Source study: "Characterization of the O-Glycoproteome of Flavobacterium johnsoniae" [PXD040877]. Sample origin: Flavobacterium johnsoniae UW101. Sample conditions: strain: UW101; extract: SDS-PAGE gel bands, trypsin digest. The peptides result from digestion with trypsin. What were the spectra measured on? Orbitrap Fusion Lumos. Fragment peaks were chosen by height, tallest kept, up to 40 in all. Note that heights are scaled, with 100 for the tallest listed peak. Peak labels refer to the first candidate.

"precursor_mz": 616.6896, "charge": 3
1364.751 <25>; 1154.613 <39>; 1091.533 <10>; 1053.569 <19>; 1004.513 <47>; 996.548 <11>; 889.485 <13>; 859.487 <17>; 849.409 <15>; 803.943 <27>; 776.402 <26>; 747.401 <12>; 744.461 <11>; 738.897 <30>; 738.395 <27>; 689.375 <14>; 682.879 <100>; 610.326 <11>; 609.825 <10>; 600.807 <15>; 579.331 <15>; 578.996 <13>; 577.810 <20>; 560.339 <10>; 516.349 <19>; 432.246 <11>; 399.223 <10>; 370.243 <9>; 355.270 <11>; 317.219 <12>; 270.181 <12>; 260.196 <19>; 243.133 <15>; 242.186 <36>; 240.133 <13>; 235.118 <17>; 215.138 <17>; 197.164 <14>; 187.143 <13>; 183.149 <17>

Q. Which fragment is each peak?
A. 260.196 is y2 +LK; 516.349 is y4 +QK; 744.461 is y6 +LD; 859.487 is y7 +D; 996.548 is y8 +H; 1053.569 is y9 +G; 1154.613 is y10 +T; 577.810 is y10^2; 1364.751 is y12 +PI; 682.879 is y12^2; 747.401 is y13^2 +E; 803.943 is y14^2 +I; 578.996 is y15^3 +K; 242.186 is b2 +IK; 355.270 is b3 +I; 738.395 is y13-H2O^2; 187.143 is internal IT-CO; 215.138 is internal IT; 243.133 is internal IE; 370.243 is internal QKL; 579.331 is y15^3+i; 738.897 is y13-H2O^2+i

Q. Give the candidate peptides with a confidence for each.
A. {"IKIEPITGHDLDQKLK": "99%"}